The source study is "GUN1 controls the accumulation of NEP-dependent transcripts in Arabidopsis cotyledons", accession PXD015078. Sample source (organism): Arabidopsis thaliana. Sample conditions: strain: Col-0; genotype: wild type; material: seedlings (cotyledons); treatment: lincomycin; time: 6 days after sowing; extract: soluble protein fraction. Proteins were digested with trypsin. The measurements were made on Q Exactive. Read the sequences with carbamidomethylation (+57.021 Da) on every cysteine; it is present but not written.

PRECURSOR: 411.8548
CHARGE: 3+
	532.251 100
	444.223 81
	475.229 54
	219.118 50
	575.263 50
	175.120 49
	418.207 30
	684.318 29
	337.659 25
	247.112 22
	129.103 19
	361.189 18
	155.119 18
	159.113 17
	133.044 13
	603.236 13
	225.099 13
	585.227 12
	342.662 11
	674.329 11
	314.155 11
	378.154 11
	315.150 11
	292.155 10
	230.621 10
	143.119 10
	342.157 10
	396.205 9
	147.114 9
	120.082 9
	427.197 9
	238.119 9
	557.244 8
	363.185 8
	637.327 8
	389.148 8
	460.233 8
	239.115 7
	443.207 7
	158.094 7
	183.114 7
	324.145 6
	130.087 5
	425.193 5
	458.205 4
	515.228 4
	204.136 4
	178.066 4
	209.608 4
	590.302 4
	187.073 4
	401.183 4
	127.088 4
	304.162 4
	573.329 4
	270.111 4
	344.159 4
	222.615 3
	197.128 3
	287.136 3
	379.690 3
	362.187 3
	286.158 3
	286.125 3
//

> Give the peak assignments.
- 120.082: imm F
- 133.044: imm C(cam)
- 158.094: y1-NH3
- 175.120: y1
- 187.073: GE internal
- 209.608: y4++
- 238.119: y5++
- 239.115: HT internal
- 286.158: y2-H2O
- 287.136: y2-NH3
- 304.162: y2
- 314.155: a3
- 324.145: b3-H2O
- 342.157: b3
- 344.159: y3-NH3
- 361.189: y3
- 401.183: y4-NH3
- 418.207: y4
- 425.193: b4-H2O
- 443.207: b4
- 458.205: y5-NH3
- 475.229: y5
- 515.228: y10++
- 532.251: y6
- 585.227: b5-H2O
- 603.236: b5

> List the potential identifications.
GFHTCVGGGGER - almost certain, 99%

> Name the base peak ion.
Ion y6 is the peak at m/z 532.251: the last 6 residues (GGGGER), charge 1+.

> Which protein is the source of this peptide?
Monodehydroascorbate reductase, chloroplastic/mitochondrial (MDAR5, P92947), residues 122 to 133 (other genes whose proteins hold it: 3).